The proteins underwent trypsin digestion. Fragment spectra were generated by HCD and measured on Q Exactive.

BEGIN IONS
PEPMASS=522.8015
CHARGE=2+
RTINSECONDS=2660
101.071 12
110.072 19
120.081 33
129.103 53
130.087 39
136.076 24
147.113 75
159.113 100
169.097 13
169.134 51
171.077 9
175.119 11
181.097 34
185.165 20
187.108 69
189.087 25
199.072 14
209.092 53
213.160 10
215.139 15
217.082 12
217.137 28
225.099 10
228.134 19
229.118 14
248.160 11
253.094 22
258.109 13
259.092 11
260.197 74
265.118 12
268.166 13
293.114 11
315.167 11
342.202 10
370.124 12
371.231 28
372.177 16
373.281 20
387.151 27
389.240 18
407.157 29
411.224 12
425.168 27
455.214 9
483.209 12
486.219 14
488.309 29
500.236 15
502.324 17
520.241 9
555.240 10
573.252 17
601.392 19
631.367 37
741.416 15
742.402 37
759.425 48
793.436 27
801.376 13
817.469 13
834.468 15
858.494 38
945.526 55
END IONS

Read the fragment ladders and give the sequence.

Precursor at m/z 522.8015 and 2+, hence neutral mass 1043.588 Da.

y ladder, read from the C-terminal end, beginning with water plus a proton (19.018):
y1 147.113: +128.095 = K
y2 260.197: +113.084 = L/I
y3 373.281: +113.084 = L/I
y4 502.324: +129.043 = E
y5 631.367: +129.043 = E
y6 759.425: +128.058 = Q
y7 858.494: +99.069 = V
y8 945.526: +87.032 = S
Subtract the last y ion from the whole peptide (MH+): 99.07 = V

The sequence assigned to this spectrum is VSVQEEILK, and its computed mass is 1043.586 Da. These steps cannot tell L from I.

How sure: 99%
Peak annotations: {"a2": 159.113, "y1": 147.113, "y2": 260.197, "b2": 187.108, "y8": 945.526, "y1-18": 129.103, "y6": 759.425, "y1-17": 130.087, "y7": 858.494, "y5": 631.367, "y6-17": 742.402, "int. QEE": 387.151, "y3": 373.281, "int. VQ": 228.134, "y4": 502.324, "int. EEI": 372.177, "y6-18": 741.416, "int. QEEI": 500.236, "int. VQEE": 486.219, "b3-18": 268.166, "int. QE": 258.109, "b2-18": 169.097, "immonium Q": 101.071, "int. EE": 259.092, "int. SVQ": 315.167}